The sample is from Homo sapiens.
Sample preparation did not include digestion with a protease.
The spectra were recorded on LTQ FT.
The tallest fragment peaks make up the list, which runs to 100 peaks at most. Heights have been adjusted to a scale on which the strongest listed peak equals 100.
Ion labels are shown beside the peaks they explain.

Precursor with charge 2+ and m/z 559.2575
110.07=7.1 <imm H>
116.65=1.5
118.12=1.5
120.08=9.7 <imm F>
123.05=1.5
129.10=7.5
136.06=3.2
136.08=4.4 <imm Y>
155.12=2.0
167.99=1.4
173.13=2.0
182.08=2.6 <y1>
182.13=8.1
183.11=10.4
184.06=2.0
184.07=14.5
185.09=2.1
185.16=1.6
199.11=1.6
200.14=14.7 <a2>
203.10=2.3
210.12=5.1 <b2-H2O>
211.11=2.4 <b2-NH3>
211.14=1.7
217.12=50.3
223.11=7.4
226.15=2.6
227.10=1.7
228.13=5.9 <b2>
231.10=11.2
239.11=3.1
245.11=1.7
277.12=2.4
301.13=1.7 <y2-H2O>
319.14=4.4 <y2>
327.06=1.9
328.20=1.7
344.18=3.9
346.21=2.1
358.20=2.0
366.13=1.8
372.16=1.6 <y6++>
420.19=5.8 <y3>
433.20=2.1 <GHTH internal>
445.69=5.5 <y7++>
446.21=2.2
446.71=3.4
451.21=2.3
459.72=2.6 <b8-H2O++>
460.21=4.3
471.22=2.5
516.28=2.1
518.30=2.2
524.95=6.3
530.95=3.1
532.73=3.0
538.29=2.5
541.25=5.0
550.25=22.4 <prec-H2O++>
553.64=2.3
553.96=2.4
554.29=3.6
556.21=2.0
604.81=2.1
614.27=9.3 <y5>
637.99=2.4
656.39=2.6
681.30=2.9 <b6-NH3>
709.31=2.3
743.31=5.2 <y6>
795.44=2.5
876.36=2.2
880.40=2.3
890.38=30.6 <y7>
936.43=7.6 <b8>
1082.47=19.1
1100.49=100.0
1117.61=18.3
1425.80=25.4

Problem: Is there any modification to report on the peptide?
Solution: No modification to report.

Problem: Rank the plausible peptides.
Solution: QVFEGHTHY (prob. 0.99)